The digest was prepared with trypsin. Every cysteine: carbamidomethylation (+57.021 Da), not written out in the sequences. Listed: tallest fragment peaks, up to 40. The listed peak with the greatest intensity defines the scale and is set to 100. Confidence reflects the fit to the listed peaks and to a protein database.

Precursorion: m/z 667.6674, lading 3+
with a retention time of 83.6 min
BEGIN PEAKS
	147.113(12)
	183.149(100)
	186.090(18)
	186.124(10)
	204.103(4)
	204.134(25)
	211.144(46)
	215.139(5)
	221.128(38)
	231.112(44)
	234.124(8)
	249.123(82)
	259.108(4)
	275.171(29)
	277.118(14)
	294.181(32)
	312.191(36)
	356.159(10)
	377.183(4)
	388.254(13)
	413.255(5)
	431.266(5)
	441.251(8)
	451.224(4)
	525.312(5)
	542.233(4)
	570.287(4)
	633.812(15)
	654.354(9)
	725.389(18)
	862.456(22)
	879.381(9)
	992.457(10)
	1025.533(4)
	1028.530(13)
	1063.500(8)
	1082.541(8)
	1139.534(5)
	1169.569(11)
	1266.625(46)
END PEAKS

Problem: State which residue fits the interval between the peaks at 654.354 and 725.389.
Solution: That is a gap of 71.035, so it matches alanine (A) (residue mass 71.037).

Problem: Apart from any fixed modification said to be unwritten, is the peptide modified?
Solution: No, there is none to report.

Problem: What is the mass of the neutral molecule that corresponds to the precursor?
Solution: 1999.980 Da, found by subtracting 1.00728 from the m/z and multiplying the difference by 3.

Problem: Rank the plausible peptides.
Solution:
* EFPLTFPSGYHAEHLAGK (0.99)

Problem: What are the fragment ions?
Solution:
147.113 y1
183.149 int PL-CO
186.124 y2-H2O
204.134 y2
211.144 int PL
215.139 int LT
249.123 a2
259.108 b2-H2O
275.171 y3
277.118 b2
294.181 int PLT-H2O
312.191 int PLT
356.159 b3-H2O
388.254 y4
525.312 y5
542.233 int PSGYH
570.287 b5-H2O
633.812 y12++
654.354 y6
725.389 y7
862.456 y8
1025.533 y9
1082.541 y10
1139.534 b10
1169.569 y11
1266.625 y12

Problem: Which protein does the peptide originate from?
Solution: Trigger factor (tig, Q9ZL49, Helicobacter pylori), residues 216 to 233.

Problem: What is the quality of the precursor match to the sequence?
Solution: We calculate m/z 667.6670, so the error is +0.6 ppm.